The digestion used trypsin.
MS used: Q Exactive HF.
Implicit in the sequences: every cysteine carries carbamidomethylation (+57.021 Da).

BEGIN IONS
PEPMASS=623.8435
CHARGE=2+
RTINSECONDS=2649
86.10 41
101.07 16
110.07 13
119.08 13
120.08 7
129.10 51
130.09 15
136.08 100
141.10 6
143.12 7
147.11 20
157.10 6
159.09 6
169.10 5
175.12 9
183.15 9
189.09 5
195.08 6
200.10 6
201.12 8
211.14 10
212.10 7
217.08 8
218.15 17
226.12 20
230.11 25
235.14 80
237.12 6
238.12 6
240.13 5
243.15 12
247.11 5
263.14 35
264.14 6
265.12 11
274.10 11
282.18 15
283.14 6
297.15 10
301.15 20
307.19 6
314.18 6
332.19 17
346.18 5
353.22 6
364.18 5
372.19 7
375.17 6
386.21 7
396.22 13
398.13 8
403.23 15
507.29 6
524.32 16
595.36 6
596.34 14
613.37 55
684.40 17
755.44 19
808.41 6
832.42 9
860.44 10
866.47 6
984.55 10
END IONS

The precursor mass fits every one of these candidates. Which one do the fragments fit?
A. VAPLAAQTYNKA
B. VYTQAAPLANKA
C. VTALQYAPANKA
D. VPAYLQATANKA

Candidate B, VYTQAAPLANKA. Matching the b and y ions to the spectrum gives 2 for A, 10 for B, 4 for C and 3 for D.

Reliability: 99%
Fragment matches:
86.10	imm L/I
101.07	imm Q
136.08	imm Y
141.10	internal-AP-CO
169.10	internal-AP
183.15	internal-PL-CO
200.10	internal-QA
201.12	y2-NH3
211.14	internal-PL
212.10	internal-TQ-H2O
218.15	y2
230.11	internal-TQ
235.14	a2
237.12	internal-YT-CO
240.13	internal-AAP
243.15	internal-NK
247.11	internal-YT-H2O
263.14	b2
265.12	internal-YT
282.18	internal-APL
283.14	internal-TQA-H2O
301.15	internal-TQA
307.19	y6++
314.18	y3-H2O
332.19	y3
346.18	b3-H2O
353.22	internal-AAPL
364.18	b3
372.19	internal-TQAA
386.21	y4-NH3
396.22	internal-PLAN
403.23	y4
524.32	internal-PLANK
596.34	y6-NH3
613.37	y6
684.40	y7
755.44	y8
866.47	y9-NH3
984.55	y10